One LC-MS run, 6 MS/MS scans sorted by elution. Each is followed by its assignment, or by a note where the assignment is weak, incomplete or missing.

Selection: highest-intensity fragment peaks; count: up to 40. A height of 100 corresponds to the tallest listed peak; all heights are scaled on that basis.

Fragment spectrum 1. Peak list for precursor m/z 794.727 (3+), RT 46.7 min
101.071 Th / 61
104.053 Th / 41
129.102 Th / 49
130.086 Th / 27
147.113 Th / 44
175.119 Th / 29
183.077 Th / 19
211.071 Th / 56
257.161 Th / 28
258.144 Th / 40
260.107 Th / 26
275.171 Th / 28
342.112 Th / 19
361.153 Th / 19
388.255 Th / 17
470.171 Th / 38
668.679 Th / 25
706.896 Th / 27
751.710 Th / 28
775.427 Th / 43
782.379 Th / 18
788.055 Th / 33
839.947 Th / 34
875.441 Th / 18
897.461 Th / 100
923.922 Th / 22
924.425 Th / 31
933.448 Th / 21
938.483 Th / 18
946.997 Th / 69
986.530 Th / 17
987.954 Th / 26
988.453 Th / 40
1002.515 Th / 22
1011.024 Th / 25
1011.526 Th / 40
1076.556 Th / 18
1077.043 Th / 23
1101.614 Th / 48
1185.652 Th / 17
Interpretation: QTMQ[+0.9840]VDEHARPQTTLEQLQK
Match confidence: 55%
Next best: QTMQVDEHARPQTTLEQLQK via the M+1 peak (40%); Q[+0.9840]TMQVDEHARPQTTLEQLQK (5%)
What each peak is for the leading candidate: a1 = 101.071; immonium M = 104.053; y1-H2O = 129.102; y1-NH3 = 130.086; y1 = 147.113; y2-H2O = 257.161; y2-NH3 = 258.144; y2 = 275.171; b3 = 361.153; y3 = 388.255; y12²⁺ = 706.896; y13²⁺ = 775.427; y14²⁺ = 839.947; y15²⁺ = 897.461; y16-NH3²⁺ = 938.483; y16²⁺ = 946.997; y17-H2O²⁺ = 1002.515; y17²⁺ = 1011.526; y18²⁺ = 1077.043; y10 = 1185.652

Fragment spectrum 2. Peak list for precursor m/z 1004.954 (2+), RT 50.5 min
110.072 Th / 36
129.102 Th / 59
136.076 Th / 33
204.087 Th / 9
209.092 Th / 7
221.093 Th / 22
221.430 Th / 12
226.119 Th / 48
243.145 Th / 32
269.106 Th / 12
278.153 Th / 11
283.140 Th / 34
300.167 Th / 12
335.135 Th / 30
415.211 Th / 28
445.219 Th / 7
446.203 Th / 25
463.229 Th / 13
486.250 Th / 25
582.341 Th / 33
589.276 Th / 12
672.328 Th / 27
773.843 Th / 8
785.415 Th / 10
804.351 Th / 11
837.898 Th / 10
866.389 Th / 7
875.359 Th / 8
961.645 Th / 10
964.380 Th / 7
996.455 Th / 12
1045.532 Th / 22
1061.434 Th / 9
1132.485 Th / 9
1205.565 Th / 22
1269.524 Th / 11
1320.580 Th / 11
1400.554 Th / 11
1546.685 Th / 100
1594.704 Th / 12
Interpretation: YGNKPEDC[+57.0215]PYLWAHMK
Match confidence: 99%
Mods: carbamidomethylation on C8; Calculated mass: 2007.8971 Da; Share of listed intensity explained: 75%; Residues whose order the peaks leave open: Y1-G2, P5-E6, M15-K16
What each peak is: immonium H = 110.072; y1-H2O = 129.102; immonium Y = 136.076; b2 = 221.093; internal NK = 243.145; internal HM = 269.106; y2 = 278.153; internal GNK = 300.167; b3 = 335.135; y3 = 415.211; b4-H2O = 445.219; b4-NH3 = 446.203; b4 = 463.229; y4 = 486.250; y5 = 672.328; y12²⁺ = 773.843; y6 = 785.415; b7 = 804.351; y13²⁺ = 837.898; b14²⁺ = 866.389; b8 = 964.380; p-NH3²⁺ = 996.455; y8 = 1045.532; b9 = 1061.434; y9 = 1205.565; y10 = 1320.580; y12 = 1546.685; b13 = 1594.704

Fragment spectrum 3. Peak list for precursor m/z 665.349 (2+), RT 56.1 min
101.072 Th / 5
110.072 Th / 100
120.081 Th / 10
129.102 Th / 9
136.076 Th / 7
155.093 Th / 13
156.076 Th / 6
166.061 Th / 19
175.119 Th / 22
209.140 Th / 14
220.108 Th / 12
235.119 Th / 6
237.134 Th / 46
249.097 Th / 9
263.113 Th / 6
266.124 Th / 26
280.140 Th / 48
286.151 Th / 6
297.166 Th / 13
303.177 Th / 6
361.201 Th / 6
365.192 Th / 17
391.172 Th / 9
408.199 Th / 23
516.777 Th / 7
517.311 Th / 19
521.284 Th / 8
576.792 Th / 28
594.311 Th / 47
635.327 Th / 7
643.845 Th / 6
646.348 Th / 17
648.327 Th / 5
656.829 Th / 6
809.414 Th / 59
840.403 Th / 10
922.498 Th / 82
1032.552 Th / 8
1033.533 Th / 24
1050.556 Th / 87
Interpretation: [+43.0058]-VHQLYETIQR
Match confidence: 99%
Mods: carbamylation on the N-terminus; Calculated mass: 1328.6837 Da; Share of listed intensity explained: 72%; Residues whose order the peaks leave open: T7-I8
What each peak is: immonium Q = 101.072; immonium H = 110.072; immonium Y = 136.076; y1 = 175.119; internal HQ = 266.124; b2 = 280.140; y2-NH3 = 286.151; y2 = 303.177; b3-NH3 = 391.172; b3 = 408.199; y8-H2O²⁺ = 516.777; y4 = 517.311; b4 = 521.284; y9²⁺ = 594.311; y5 = 646.348; p-NH3²⁺ = 656.829; y6 = 809.414; y7 = 922.498; y8-H2O = 1032.552; y8-NH3 = 1033.533; y8 = 1050.556

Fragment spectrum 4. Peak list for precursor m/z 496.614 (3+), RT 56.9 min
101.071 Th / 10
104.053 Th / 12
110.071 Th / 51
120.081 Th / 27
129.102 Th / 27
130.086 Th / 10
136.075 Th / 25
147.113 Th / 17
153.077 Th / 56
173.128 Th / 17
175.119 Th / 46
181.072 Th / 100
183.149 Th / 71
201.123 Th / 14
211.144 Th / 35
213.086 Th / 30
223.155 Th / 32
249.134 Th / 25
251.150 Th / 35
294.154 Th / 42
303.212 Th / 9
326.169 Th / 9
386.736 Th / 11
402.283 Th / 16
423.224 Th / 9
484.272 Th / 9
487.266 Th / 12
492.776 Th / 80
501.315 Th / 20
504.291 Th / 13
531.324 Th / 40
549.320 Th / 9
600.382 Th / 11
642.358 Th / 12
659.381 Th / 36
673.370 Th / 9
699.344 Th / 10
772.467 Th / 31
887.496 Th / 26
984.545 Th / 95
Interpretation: [+43.0058]-HLPLPDLQEVKR
Match confidence: 99%
Mods: carbamylation on the N-terminus; Calculated mass: 1486.8256 Da; Share of listed intensity explained: 73%; Residues whose order the peaks leave open: none
What each peak is: immonium Q = 101.071; immonium H = 110.071; a1 = 153.077; y1 = 175.119; b1 = 181.072; internal LP-CO = 183.149; internal LP = 211.144; internal PD = 213.086; b2 = 294.154; y2 = 303.212; internal LPD = 326.169; y6²⁺ = 386.736; y3 = 402.283; internal PLPD = 423.224; y8²⁺ = 492.776; b4 = 504.291; y4 = 531.324; y9²⁺ = 549.320; y5-NH3 = 642.358; y5 = 659.381; y6 = 772.467; y7 = 887.496; y8 = 984.545

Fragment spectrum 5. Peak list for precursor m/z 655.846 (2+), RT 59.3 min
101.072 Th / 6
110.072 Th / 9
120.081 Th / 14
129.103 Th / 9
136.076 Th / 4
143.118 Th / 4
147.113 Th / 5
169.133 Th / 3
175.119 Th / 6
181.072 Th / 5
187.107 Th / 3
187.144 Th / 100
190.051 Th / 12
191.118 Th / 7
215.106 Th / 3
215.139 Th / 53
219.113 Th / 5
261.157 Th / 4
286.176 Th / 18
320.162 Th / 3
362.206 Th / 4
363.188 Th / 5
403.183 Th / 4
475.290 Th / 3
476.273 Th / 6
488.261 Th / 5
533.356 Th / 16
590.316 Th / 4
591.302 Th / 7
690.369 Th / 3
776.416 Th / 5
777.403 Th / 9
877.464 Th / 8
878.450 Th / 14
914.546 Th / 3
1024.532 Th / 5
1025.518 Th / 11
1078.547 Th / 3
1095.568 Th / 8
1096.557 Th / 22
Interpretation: TLAFTSVDLTN[+0.9840]K
Match confidence: 99%
Mods: deamidation on N11; Calculated mass: 1309.6765 Da; Share of listed intensity explained: 72%; Residues whose order the peaks leave open: T1-L2, T10-N11
What each peak is: immonium F = 120.081; y1-H2O = 129.103; y1 = 147.113; internal SV = 187.107; a2 = 187.144; internal AF-CO = 191.118; b2 = 215.139; internal AF = 219.113; b3 = 286.176; internal AFT = 320.162; y3 = 363.188; internal TSVD = 403.183; y4 = 476.273; y5 = 591.302; y6 = 690.369; y7 = 777.403; y8 = 878.450; y9 = 1025.518; y10-H2O = 1078.547; y10 = 1096.557

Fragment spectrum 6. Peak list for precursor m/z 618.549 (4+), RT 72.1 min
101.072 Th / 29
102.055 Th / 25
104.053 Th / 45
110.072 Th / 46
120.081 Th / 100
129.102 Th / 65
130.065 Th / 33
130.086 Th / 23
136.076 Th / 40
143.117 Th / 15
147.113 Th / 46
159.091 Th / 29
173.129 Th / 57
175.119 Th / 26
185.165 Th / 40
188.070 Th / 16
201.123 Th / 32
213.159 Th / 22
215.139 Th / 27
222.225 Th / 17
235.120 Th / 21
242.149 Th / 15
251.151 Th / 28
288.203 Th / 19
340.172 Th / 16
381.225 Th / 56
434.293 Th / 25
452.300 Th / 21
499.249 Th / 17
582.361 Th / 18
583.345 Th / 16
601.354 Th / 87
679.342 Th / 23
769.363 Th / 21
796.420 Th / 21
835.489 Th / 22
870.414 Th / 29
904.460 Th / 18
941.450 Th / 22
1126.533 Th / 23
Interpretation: VN[+0.9840]AVNPTVVMTSMGQATWSDPHK
Match confidence: 65%
Next best: VNAVN[+0.9840]PTVVMTSMGQATWSDPHK (25%)
The peaks do not settle the modification site.
What each peak is for the leading candidate: immonium Q = 101.072; immonium M = 104.053; immonium H = 110.072; y1-H2O = 129.102; y1-NH3 = 130.086; y1 = 147.113; immonium W = 159.091; y3 = 381.225; b5 = 499.249; b7-H2O = 679.342; y6 = 769.363; b8 = 796.420; y7 = 870.414; y8 = 941.450; y10 = 1126.533

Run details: Derived from Homo sapiens. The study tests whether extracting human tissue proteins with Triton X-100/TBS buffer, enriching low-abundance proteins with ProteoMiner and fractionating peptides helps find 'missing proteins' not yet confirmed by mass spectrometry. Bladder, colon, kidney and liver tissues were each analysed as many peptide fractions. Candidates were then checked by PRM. Sample details: material: liver tissue; method: LC-MS/MS, Q Exactive HF. Digest: trypsin. Fragment ions were generated by HCD.